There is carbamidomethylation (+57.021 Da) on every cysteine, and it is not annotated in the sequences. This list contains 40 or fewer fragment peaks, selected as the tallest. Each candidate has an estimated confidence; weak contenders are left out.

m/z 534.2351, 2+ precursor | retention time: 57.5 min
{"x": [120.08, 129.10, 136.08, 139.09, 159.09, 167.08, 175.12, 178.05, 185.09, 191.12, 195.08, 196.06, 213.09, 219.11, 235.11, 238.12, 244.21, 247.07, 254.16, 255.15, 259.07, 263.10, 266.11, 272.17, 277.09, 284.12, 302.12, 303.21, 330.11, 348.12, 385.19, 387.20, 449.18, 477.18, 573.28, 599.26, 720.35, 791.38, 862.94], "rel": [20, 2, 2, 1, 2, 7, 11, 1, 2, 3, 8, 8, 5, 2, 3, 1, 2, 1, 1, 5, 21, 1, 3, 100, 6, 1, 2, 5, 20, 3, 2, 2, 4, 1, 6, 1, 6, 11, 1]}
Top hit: EM(+15.99)AFWDPR
Confidence: 0.99
Modifications: oxidation on M2
Bonds covered: 6 of 7
Labelled peaks:
  272.17 y(2)
  259.07 b(2)-H2O
  120.08 Imm-F
  330.11 b(3)-H2O
  791.38 y(6)
  175.12 y(1)
  720.35 y(5)
  573.28 y(4)
  277.09 b(2)
  255.15 y(2)-NH3
  213.09 b(2)-CH4SO
  449.18 int FWD
  348.12 b(3)
  191.12 int AF-CO
  159.09 Imm-W
  302.12 int WD
  387.20 y(3)
  219.11 int AF
  254.16 y(2)-H2O
  284.12 b(3)-CH4SO
  477.18 b(4)-H2O

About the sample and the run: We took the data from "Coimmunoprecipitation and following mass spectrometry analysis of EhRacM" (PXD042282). Organism(s): Entamoeba histolytica HM-1:IMSS. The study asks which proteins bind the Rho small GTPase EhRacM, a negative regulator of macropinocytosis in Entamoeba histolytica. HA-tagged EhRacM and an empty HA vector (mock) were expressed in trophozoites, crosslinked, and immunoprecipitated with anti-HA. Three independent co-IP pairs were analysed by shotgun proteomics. Protein cleavage by trypsin. Recorded on Orbitrap Fusion Lumos.